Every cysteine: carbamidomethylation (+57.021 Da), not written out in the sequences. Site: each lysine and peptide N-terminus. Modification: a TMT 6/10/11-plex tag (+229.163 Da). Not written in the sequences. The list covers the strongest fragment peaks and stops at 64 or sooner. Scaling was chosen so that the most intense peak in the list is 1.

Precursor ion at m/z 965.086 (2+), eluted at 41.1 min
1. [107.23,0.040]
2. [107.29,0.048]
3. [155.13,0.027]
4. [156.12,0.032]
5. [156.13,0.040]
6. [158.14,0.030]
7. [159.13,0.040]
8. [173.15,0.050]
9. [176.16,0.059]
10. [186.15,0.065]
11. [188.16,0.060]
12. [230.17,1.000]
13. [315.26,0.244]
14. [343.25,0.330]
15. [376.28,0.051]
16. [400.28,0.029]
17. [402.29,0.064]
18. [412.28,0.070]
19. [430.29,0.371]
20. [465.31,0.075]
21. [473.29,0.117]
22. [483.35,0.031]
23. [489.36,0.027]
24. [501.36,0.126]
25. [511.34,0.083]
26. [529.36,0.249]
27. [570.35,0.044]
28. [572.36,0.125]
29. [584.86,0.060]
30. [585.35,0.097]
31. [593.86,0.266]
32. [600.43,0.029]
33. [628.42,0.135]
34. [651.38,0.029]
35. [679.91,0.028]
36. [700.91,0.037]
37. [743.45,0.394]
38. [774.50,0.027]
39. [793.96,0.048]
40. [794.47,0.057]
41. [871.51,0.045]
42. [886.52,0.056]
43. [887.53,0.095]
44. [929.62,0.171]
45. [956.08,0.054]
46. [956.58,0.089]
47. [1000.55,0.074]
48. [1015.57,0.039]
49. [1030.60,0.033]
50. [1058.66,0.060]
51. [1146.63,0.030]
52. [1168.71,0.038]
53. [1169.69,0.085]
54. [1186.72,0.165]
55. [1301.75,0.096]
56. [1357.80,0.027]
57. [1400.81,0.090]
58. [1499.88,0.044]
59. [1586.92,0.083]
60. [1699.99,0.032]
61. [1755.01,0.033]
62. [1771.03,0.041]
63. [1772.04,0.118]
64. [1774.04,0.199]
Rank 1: LSVVDQEKVD(-h2o)K
P(correct): 90%
Mods: dehydration on D10
Formula: C78[13C]12H152N17[15N]3O25
Monoisotopic mass: 1928.1551 Da
Backbone bonds with an ion: 10 of 10
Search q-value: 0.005
Ion assignments: [(230.17, "whole tag"), (315.26, "a1"), (343.25, "b1"), (376.28, "y1"), (402.29, "a2"), (412.28, "b2-H2O"), (430.29, "b2"), (473.29, "y2"), (501.36, "a3"), (511.34, "b3-H2O"), (529.36, "b3"), (572.36, "y3"), (584.86, "y6-H2O^2"), (585.35, "y6-NH3^2"), (593.86, "y6^2"), (600.43, "a4"), (628.42, "b4"), (651.38, "y7^2"), (700.91, "y8^2"), (743.45, "b5"), (793.96, "y10^2"), (794.47, "y10^2 13C"), (871.51, "b6"), (929.62, "y4"), (956.08, "parent-H2O^2"), (956.58, "parent-NH3^2"), (1000.55, "b7"), (1058.66, "y5"), (1168.71, "y6-H2O"), (1169.69, "y6-NH3"), (1186.72, "y6"), (1301.75, "y7"), (1357.80, "b8"), (1400.81, "y8"), (1499.88, "y9"), (1586.92, "y10")]

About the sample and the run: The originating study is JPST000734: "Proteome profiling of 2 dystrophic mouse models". Source organism: Mus musculus. The sample: strain: C57BL/6 background; material: tibialis anterior muscle; health: mixed: healthy and Duchenne muscular dystrophy models; time: 16 weeks of age; multiplexed genotypes: wild type, mdx, mdx52 (3 mice each); fraction: IEF fraction 59. Peptides were generated by digestion with trypsin. Instrument used: Q Exactive. Fragmentation used: HCD.